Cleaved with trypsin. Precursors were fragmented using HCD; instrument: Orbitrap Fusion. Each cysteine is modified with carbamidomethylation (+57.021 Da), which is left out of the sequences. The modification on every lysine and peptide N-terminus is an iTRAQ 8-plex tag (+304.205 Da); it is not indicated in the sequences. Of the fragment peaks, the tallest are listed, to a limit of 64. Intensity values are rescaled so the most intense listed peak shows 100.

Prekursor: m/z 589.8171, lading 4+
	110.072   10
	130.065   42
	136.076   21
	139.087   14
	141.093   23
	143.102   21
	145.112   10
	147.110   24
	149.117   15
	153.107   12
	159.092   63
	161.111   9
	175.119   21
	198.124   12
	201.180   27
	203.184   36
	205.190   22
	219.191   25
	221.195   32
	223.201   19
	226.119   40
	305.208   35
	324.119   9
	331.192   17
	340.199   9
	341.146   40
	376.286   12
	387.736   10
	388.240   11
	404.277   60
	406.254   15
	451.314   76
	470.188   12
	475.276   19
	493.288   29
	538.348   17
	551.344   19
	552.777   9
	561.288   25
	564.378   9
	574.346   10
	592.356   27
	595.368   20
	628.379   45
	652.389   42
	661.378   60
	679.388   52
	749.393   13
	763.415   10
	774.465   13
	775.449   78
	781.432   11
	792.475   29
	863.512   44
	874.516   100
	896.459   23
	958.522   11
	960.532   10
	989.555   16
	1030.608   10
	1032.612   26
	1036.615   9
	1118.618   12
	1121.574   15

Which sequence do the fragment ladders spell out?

Since the precursor at m/z 589.8171 has charge 4+, its neutral mass is 2355.239 Da.

y series, read from the C-terminus, starting from water plus a proton (19.018):
y1 451.314: +432.296 = K(+304.21)
y2 538.348: +87.034 = S
y3 595.368: +57.020 = G
y4 652.389: +57.021 = G
y5 781.432: +129.043 = E
y6 896.459: +115.027 = D
y8 1121.574: +225.115 = a gap (could be P + Q, in either order)
Remaining mass between the last y ion and MH+: 1234.67 = an open gap

We read the b series from the N-terminus, starting from a proton (1.007):
b1 406.254: +405.247 = T with the terminal +304.21
b2 493.288: +87.034 = S
b3 592.356: +99.068 = V
b4 679.388: +87.032 = S
b5 792.475: +113.087 = L/I
b6 863.512: +71.037 = A

From b 863.512, y 1121.574 and the neutral mass: 372.17 = a gap consistent with W + W

Sequence with mass gaps: TSVSLA[372.17 Da][225.115 Da]DEGGSK. Mass does not tell L from I, so L stands for either.

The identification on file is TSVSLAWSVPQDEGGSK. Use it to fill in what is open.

372.17 Da is WSV, whose residues add up to 372.180.
225.115 Da is PQ, whose residues add up to 225.111.
Calculated mass 2355.253 Da; observed 2355.239 Da.

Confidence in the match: almost certain, 99%
Fragment matches:
- 451.314: y1
- 159.092: immonium W
- 661.378: b4-H2O
- 679.388: b4
- 863.512: b6
- 652.389: y4
- 341.146: internal PQD
- 792.475: b5
- 493.288: b2
- 592.356: b3
- 561.288: y8 2+
- 896.459: y6
- 595.368: y3
- 475.276: b2-H2O
- 538.348: y2
- 406.254: b1
- 1121.574: y8
- 774.465: b5-H2O
- 1118.618: b8-H2O
- 470.188: internal PQDE
- 781.432: y5
- 574.346: b3-H2O
- 763.415: y5-H2O
- 552.777: y8-NH3 2+